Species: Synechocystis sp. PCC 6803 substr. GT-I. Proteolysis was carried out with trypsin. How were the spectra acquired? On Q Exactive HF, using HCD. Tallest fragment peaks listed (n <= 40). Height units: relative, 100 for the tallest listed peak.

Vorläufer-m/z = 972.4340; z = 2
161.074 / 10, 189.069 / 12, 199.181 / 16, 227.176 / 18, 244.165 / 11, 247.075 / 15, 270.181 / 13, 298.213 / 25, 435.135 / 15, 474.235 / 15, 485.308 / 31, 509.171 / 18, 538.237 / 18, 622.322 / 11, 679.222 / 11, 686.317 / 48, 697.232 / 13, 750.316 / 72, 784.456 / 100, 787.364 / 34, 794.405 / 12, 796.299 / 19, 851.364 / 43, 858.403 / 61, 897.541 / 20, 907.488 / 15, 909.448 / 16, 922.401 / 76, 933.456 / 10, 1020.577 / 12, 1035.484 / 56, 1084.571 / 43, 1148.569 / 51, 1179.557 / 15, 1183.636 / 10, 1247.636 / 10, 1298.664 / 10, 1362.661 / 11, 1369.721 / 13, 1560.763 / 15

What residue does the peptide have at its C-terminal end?
Lysine, written K.

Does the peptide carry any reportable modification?
Yes. To be listed: oxidation on M14 and oxidation on M15.

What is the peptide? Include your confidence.
1. GMMDFDVLIATPDM[+15.9949]M[+15.9949]PK - confident, 99%

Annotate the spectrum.
a2 161.074; b2 189.069; internal LI-CO 199.181; internal LI 227.176; y2 244.165; internal MD 247.075; internal LIA 298.213; b4 435.135; y4-CH4SO 474.235; internal MDFD 509.171; y4 538.237; b6-H2O 679.222; y6-CH4SO 686.317; b6 697.232; y6 750.316; y7-CH4SO 787.364; b7 796.299; y7 851.364; y8-CH4SO 858.403; y8 922.401; y9 1035.484; y10-CH4SO 1084.571; y10 1148.569; y11-CH4SO 1183.636; y11 1247.636; y12-CH4SO 1298.664; y12 1362.661; y14-CH4SO 1560.763

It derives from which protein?
Large ribosomal subunit protein uL1 (rplA, P36236), residues 108 to 124.

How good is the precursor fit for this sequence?
With a calculated m/z of 972.4347, the error comes to -0.7 ppm.